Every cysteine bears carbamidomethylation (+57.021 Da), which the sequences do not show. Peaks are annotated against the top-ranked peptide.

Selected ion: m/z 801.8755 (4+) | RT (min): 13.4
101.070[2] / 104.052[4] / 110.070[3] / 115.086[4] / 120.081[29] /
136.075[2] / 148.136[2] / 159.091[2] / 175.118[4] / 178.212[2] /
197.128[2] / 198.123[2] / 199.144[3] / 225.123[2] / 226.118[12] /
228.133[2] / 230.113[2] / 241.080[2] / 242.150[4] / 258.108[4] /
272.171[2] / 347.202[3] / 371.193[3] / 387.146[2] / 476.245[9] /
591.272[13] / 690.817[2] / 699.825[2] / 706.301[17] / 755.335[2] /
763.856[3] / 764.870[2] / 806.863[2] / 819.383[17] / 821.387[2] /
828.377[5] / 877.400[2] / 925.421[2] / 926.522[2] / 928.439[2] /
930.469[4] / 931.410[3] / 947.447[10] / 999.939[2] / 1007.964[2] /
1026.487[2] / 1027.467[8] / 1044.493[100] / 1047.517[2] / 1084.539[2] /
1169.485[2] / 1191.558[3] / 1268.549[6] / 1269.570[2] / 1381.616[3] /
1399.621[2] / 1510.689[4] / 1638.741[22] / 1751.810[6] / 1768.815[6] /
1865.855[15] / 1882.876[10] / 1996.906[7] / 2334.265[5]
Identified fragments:
a1	101.07
M immonium	104.05
H immonium	110.07
F immonium	120.08
y1	175.12
internal PQ-CO	198.12
internal PQ	226.12
internal LN	228.13
a2	230.11
b2-NH3	241.08
internal LQ	242.15
b2	258.11
y3	347.20
internal LQE	371.19
b3	387.15
y4	476.25
y5	591.27
b11-H2O 2+	690.82
b11 2+	699.83
y6	706.30
b12 2+	763.86
y7	819.38
b13 2+	828.38
y8	947.45
y9-H2O	1026.49
y9-NH3	1027.47
y9	1044.49
y10	1191.56
b10-NH3	1268.55
b11-NH3	1381.62
b14-NH3	1751.81
b15-NH3	1865.86
b15	1882.88
Proposed peptide: QEEFEHKEEVLQELNMFPQLDDEATR, 0.99
Error: +0.4 ppm; Explained intensity: 75%; Bonds covered: 15 of 25; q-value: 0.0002; Order not shown by the fragments: Q1-E2, F4-L11, L14-N15, A24-T25

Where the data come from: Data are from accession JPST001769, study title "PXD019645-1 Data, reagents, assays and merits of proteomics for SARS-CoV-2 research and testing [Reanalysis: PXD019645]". Digestion: trypsin. Mass spectrometer used: Orbitrap Fusion Lumos.